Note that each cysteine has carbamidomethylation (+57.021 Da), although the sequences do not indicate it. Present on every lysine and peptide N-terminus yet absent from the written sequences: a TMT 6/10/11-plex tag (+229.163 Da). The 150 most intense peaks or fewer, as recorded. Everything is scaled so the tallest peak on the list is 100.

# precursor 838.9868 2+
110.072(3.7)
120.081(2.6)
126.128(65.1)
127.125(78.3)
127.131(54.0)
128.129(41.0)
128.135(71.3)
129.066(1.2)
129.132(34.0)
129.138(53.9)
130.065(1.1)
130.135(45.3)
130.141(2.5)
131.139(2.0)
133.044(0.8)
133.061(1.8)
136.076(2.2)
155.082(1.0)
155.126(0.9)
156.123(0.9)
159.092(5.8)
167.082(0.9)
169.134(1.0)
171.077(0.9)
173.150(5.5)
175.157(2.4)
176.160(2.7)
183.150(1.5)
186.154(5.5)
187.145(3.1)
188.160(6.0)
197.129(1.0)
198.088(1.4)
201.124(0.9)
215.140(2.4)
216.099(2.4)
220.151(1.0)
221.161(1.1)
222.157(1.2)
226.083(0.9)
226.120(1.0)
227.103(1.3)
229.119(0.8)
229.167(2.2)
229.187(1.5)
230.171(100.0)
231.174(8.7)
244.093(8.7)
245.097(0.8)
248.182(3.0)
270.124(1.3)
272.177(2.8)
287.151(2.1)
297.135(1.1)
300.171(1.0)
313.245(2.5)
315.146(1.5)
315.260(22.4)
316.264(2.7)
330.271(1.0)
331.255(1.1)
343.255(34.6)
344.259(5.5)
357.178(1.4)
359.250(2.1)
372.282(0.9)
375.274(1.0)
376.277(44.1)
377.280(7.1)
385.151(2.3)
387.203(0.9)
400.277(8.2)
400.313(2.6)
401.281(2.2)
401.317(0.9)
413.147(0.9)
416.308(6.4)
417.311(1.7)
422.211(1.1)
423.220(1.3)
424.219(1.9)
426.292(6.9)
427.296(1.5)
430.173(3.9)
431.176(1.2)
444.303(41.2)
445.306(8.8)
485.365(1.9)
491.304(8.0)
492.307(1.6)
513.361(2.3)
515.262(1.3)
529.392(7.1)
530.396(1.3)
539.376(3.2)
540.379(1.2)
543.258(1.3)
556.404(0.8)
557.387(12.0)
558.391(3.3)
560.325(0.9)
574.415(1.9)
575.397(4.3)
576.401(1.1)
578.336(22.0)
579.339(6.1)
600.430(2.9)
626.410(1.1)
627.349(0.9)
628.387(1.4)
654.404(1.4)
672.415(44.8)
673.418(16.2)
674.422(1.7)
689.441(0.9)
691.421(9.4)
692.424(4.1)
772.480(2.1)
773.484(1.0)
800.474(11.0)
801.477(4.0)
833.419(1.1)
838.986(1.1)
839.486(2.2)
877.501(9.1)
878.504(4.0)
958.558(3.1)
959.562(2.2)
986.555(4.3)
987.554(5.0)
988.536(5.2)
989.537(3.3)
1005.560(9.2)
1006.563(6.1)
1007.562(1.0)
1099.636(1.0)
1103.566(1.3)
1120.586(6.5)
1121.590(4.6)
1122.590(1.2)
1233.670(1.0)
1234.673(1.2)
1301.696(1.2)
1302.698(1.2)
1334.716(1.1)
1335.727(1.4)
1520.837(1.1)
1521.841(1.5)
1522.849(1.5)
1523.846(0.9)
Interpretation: unknown
Precursor neutral mass: 1675.959 Da

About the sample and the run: Biological source: Mus musculus. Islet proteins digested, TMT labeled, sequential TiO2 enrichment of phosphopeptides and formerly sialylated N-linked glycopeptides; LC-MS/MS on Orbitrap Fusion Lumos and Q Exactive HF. Conditions of this sample: strain: C57BL/6J; material: pancreatic islets.